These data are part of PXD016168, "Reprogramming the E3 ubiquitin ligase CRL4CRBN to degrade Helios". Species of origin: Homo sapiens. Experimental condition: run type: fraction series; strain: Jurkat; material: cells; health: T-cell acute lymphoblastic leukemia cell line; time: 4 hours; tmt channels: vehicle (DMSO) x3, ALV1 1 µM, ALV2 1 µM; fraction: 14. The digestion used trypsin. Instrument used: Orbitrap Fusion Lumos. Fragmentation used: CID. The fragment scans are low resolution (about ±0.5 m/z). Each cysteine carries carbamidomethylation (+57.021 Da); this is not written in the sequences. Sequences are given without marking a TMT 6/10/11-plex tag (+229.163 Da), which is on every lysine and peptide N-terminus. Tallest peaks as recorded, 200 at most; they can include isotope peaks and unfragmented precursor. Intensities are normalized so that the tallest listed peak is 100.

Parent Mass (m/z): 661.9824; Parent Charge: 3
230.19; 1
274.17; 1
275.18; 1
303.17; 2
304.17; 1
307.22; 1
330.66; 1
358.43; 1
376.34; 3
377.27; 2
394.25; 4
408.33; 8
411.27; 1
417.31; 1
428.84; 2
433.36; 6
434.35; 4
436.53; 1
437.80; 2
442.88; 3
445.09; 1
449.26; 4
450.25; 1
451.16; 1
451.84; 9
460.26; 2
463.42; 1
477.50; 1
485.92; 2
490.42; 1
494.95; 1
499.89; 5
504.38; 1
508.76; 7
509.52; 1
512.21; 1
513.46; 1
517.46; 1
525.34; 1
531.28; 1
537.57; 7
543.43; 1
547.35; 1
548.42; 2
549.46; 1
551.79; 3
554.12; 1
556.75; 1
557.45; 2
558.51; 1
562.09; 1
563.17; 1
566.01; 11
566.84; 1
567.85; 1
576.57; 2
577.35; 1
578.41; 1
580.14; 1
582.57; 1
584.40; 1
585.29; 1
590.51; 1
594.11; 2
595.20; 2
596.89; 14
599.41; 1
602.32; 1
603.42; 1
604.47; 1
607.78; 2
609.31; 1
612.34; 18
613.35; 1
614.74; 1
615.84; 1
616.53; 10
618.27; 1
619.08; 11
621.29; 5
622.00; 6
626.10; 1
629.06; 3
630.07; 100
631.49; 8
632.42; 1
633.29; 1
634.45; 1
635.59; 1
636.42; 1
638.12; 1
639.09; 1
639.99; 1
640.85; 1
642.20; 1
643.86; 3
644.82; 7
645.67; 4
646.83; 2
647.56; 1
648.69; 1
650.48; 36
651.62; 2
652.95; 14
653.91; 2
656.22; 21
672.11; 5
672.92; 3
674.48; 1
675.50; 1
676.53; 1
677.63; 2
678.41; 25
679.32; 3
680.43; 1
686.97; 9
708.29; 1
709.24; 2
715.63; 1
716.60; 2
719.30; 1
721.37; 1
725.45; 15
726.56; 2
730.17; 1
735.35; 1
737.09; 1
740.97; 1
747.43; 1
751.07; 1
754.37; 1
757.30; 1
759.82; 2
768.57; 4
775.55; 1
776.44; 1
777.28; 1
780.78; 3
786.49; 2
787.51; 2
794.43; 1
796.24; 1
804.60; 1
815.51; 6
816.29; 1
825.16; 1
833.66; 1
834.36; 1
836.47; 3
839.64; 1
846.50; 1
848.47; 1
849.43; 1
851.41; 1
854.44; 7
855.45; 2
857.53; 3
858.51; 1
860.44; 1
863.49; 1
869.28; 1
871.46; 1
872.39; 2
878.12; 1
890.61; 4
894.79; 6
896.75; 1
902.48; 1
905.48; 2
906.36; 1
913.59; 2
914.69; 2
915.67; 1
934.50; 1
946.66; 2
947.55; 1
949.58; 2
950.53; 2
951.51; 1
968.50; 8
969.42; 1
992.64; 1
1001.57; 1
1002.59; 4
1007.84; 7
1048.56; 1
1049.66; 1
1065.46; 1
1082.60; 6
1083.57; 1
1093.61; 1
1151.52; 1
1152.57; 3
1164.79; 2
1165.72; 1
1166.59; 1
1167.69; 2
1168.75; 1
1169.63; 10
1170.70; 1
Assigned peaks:
449.26  y3
612.34  y4
725.45  y5
854.44  y6
968.50  y7
1082.60  y8
1169.63  y9
678.41  b4
815.51  b5
408.33  b5^2
451.84  b6^2
566.01  b8^2
630.07  b9^2
686.97  b10^2
768.57  b11^2
905.48  b13^2
836.47  y6-18
950.53  y7-18
1152.57  y9-17
650.48  a4
656.22  p-18^3
450.25  y3 isotope
613.35  y4 isotope
679.32  b4 isotope
726.56  y5 isotope
855.45  y6 isotope
951.51  y7-18 isotope
969.42  y7 isotope
1083.57  y8 isotope
1170.70  y9 isotope
Peptide: FGPFHSNNEIYCNR - 99%
Modifications: only the fixed ones
Chemical formula: C85[13C]4H127N24[15N]O25S
Share of listed intensity explained: 50%
Cleavages seen: 9 of 13
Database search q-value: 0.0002
Order taken from the database: F1-F4, C12-N13